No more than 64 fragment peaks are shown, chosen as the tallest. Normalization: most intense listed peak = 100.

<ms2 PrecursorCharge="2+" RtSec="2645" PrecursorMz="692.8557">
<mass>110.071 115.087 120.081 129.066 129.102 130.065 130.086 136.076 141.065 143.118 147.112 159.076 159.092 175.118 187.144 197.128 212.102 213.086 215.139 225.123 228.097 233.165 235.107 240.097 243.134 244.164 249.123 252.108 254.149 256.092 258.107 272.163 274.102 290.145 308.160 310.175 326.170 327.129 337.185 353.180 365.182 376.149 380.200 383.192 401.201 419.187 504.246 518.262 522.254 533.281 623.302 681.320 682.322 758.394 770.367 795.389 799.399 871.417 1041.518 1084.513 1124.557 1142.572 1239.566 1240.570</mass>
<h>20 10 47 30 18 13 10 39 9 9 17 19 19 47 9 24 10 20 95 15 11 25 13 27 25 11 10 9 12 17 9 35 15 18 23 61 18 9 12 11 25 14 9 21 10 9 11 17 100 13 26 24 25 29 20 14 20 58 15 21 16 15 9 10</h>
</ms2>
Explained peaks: 147.112 -> y1 +K | 310.175 -> y2 +Y | 522.254 -> y4 +PD | 623.302 -> y5 +T | 770.367 -> y6 +F | 871.417 -> y7 +T | 1041.518 -> y9 +GI | 1142.572 -> y10 +T | 243.134 -> b2 +EL | 401.201 -> b4 +TG | 129.102 -> y1-H2O | 130.086 -> y1-NH3 | 504.246 -> y4-H2O | 1124.557 -> y10-H2O | 225.123 -> b2-H2O | 326.170 -> b3-H2O | 383.192 -> b4-H2O | 215.139 -> a2 | 141.065 -> internal TG-H2O | 159.076 -> internal TG | 213.086 -> internal PD | 249.123 -> internal TF | 376.149 -> internal PDY | 120.081 -> imm(F) | 136.076 -> imm(Y)
Sequence: ELTGITFTPDYK, probability 99%
PTMs: none; Elemental formula: C64H97N13O21; Share of listed intensity explained: 51%; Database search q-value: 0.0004; Specificity: one end was not made by the enzyme

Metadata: Protein digestion was performed with trypsin. Mass spectrometer Q Exactive, fragmentation HCD.